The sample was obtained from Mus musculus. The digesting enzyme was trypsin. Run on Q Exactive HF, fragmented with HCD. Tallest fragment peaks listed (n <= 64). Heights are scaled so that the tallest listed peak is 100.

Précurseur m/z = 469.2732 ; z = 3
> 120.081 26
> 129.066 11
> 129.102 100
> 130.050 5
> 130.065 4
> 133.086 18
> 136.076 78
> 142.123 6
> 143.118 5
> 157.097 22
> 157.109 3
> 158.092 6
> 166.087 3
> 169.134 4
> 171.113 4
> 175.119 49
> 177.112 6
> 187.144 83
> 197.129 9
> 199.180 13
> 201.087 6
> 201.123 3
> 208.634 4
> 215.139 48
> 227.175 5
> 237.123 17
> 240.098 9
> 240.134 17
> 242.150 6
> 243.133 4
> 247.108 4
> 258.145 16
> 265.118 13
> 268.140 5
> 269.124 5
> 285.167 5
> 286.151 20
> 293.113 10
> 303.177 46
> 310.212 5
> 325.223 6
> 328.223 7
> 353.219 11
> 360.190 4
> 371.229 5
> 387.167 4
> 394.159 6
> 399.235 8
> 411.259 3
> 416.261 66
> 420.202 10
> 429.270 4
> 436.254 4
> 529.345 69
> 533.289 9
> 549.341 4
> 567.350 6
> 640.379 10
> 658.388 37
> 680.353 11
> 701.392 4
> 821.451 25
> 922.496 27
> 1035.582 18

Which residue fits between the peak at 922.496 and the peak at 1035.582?
The peaks are 113.086 apart, matching leucine or isoleucine (L/I) with residue mass 113.084.

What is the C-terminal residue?
That is arginine (R).

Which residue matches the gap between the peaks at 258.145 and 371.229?
The step is 113.084; leucine or isoleucine (L/I) has residue mass 113.084 and matches it.

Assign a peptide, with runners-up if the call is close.
GVTLLTYELLQR, very high, 99%

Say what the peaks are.
- 129.102: a2+
- 136.076: immonium Y
- 157.097: b2+
- 157.109: y1-H2O+
- 158.092: y1-NH3+
- 175.119: y1+
- 187.144: internal-TL-CO
- 197.129: internal-TL-H2O
- 199.180: internal-LL-CO
- 201.123: internal-VT
- 208.634: y3++
- 215.139: internal-TL
- 227.175: internal-LL
- 237.123: internal-TY-CO
- 240.134: b3-H2O+
- 242.150: internal-LQ
- 243.133: internal-EL
- 247.108: internal-TY-H2O
- 258.145: b3+
- 265.118: internal-TY
- 285.167: y2-H2O+
- 286.151: y2-NH3+
- 293.113: internal-YE
- 303.177: y2+
- 310.212: internal-TLL-H2O
- 328.223: internal-TLL
- 353.219: b4-H2O+
- 371.229: b4+
- 394.159: internal-TYE
- 399.235: y3-NH3+
- 416.261: y3+
- 429.270: internal-TLLT
- 529.345: y4+
- 567.350: b6-H2O+
- 640.379: y5-H2O+
- 658.388: y5+
- 821.451: y6+
- 922.496: y7+
- 1035.582: y8+

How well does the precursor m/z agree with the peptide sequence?
Computed m/z 469.2732, giving +0.1 ppm error.

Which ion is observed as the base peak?
mz=129.102; ion=a2+; description=the first 2 residues (GV), charge 1+, minus CO

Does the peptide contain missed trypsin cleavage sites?
Count: 0.